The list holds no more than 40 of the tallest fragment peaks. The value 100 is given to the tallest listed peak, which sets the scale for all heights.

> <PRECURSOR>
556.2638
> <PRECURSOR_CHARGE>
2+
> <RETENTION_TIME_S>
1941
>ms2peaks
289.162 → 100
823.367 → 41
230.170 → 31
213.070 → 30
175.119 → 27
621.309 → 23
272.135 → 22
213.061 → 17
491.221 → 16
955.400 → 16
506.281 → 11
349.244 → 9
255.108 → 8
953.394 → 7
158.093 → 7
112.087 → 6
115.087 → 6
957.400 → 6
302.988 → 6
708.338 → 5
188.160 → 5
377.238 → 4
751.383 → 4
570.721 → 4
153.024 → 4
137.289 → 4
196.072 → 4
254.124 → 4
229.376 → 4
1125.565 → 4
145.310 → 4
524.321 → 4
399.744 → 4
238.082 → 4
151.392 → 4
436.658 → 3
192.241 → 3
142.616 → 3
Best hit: (+229.16)-FEDSDNR - 0.99
Modifications: a TMT 6/10/11-plex tag on the N-terminus
Molecular formula: C43[13C]4H71N12[15N]O18
Intensity explained: 65%
From protein: Carbonic anhydrase 1 (CA1, P00917)
Residues: 71-77
Neutral mass: 1110.513 Da
Marked peaks:
- immonium R-NH3, 112.087
- y1-NH3, 158.093
- y1, 175.119
- tag ion, 230.170
- y2-NH3, 272.135
- y2, 289.162
- a1, 349.244
- b1, 377.238
- y4, 491.221
- b2, 506.281
- b3, 621.309
- b4, 708.338
- b5, 823.367

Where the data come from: The sample comes from Equus caballus. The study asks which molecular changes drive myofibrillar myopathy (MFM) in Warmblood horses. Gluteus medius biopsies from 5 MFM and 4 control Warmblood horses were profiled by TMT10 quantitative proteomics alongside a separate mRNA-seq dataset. Sample conditions: strain: Warmblood; material: gluteus medius muscle; mixed groups: myofibrillar myopathy and control horses in one TMT10 set; extract: RIPA buffer protein extract, tryptic peptides. Enzymatic digestion was performed using trypsin. Instrument = Q Exactive HF.